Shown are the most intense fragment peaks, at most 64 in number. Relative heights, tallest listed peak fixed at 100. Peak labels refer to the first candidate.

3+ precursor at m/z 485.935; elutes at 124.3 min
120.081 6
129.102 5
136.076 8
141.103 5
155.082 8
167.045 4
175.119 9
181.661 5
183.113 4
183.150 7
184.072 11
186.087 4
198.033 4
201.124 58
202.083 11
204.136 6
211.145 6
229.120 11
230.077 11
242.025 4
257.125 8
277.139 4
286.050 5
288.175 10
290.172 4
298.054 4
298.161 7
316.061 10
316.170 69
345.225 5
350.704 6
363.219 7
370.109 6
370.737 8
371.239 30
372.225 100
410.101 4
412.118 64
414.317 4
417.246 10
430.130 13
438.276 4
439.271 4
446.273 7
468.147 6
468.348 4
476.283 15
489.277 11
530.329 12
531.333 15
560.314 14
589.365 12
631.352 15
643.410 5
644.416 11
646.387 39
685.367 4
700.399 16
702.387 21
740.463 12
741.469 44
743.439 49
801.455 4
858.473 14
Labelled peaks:
- y1, 175.119
- y3, 345.225
- y4, 446.273
- y5, 560.314
- y6, 631.352
- y7, 702.387
- y8, 801.455
- y9, 858.473
- b2, 229.120
- y7-NH3, 685.367
- a2, 201.124
Peptide call: DLAGQLGVAANTVAR
ID confidence: firm
Modifications: none
Formula: C61H106N20O21
Calculated mass: 1454.7841 Da
Matched intensity: 18%
Backbone bonds with an ion: 9 of 14
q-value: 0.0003
Species: Mycobacterium tuberculosis
Residues the ladder does not order: D1-L2, A3-L6, V13-A14
Probable co-eluting peptide: NDPLLNVGK, 2+, precursor 485.27. Ions: y2 204.136, b2 230.077, y4 417.246, y5 530.329, y6 643.410, y7 740.463

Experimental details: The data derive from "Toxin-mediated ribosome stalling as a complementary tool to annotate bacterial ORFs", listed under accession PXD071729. Species of origin: Mycobacterium tuberculosis H37Rv. Cleavage enzyme: trypsin. Instrument of acquisition: Orbitrap Eclipse.